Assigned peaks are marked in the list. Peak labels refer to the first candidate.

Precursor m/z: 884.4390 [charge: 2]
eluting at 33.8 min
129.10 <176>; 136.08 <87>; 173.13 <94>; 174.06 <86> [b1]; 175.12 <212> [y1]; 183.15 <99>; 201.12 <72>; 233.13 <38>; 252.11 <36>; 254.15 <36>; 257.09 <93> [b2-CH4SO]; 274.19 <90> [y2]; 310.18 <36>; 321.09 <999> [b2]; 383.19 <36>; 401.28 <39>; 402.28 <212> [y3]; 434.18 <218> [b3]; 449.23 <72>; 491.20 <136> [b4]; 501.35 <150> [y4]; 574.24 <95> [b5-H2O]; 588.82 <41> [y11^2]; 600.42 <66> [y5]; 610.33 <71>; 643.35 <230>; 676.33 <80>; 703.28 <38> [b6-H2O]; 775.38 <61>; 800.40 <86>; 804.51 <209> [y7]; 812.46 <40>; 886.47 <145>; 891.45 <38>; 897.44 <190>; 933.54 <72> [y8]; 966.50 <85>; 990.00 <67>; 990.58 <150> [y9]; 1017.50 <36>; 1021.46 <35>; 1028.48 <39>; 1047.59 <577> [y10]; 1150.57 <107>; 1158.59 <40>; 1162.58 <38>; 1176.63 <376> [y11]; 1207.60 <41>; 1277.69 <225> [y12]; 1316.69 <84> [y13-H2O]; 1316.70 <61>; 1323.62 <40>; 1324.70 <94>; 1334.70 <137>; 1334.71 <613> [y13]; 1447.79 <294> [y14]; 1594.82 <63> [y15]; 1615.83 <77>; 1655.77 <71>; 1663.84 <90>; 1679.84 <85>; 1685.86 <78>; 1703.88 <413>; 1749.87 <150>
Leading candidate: [+42.0106]-MM[+15.9949]LGTEGGEGFVVKVR
Assignment confidence: 98%
Modifications: acetylation on the N-terminus and oxidation on M2; Chemical formula: C76H126N20O24S2; Theoretical neutral mass: 1766.8695 Da; Error: -3.4 ppm; Explained intensity: 59%; Bonds covered: 14 of 15; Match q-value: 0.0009; From protein: Heterogeneous nuclear ribonucleoprotein H (HNRNPH1, P31943); Organism: Homo sapiens; Neutral mass: 1766.863 Da; Order not shown by the fragments: G10-F11

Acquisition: The origin of the sample is Homo sapiens. Digestion: trypsin. Spectra from Q Exactive, fragmentation method HCD.